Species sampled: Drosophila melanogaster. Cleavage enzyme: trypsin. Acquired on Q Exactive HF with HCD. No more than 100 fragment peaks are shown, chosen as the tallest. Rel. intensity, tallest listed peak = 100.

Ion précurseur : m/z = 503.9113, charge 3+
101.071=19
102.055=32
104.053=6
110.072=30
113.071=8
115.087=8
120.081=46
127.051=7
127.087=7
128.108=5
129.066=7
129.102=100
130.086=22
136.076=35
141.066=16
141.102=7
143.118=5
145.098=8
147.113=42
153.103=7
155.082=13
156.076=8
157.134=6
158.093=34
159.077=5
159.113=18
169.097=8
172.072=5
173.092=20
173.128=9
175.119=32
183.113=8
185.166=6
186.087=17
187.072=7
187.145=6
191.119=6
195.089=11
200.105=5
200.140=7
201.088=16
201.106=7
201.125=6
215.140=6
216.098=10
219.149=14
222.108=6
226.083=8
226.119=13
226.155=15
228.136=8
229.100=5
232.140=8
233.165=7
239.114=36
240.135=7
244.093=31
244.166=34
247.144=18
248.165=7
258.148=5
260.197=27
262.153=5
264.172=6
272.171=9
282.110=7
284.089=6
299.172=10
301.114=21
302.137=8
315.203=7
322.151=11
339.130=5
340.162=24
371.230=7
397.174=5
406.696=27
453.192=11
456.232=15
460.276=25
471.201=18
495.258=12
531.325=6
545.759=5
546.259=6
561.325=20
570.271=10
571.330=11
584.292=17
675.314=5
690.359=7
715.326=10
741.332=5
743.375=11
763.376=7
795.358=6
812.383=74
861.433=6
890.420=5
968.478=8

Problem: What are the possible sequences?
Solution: NALNEGVPMQGHSR
Confidence: high, 99%

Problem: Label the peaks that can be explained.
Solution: 101.07 is Imm-Q | 102.06 is Imm-E | 104.05 is Imm-M | 110.07 is Imm-H | 158.09 is a2 | 175.12 is y1 | 186.09 is b2 | 200.11 is y3^2 | 262.15 is y2 | 299.17 is b3 | 301.11 is internal NEG | 406.70 is y7^2 | 456.23 is y4 | 584.29 is y5 | 715.33 is y6 | 795.36 is y7-NH3 | 812.38 is y7 | 968.48 is y9